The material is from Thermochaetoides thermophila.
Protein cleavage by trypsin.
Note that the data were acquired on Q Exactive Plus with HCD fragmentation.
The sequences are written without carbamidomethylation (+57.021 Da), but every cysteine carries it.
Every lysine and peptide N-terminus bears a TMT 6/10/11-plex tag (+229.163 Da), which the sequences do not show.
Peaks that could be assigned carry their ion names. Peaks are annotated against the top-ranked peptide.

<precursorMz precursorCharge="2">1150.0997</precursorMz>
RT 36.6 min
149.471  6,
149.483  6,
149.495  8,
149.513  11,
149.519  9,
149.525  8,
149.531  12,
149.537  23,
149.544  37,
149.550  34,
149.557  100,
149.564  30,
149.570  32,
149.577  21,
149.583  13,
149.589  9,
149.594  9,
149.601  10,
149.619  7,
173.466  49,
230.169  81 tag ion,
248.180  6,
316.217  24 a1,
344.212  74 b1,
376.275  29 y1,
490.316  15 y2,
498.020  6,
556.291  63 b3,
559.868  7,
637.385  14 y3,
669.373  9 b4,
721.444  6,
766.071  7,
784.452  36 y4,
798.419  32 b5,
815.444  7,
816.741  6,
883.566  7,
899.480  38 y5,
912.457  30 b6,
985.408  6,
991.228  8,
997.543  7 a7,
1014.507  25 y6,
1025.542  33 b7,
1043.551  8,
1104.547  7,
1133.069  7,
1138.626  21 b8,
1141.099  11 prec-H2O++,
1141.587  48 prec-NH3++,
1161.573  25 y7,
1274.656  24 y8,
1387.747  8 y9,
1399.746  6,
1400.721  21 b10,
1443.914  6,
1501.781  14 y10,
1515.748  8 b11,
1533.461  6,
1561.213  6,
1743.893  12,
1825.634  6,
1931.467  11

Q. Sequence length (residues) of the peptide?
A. 15 residues long.

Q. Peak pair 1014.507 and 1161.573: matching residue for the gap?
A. Difference 147.066, in line with phenylalanine (F) (residue mass 147.068).

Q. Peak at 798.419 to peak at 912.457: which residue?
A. That is a gap of 114.038, so it matches asparagine (N) (residue mass 114.043).

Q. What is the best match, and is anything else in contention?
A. NPDLENLLFDDFFNK
Estimated confidence: 99%

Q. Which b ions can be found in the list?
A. b1, b3, b4, b5, b6, b7, b8, b10 and b11.

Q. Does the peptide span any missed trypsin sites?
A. It has none.

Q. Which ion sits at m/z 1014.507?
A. m/z 1014.507 is labelled y6, which refers to the last 6 residues (DDFFNK), charge 1+.

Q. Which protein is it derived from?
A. 6-phosphogluconate dehydrogenase, decarboxylating (CTHT_0060270, G0SEZ8, Chaetomium thermophilum), residues 421 to 435.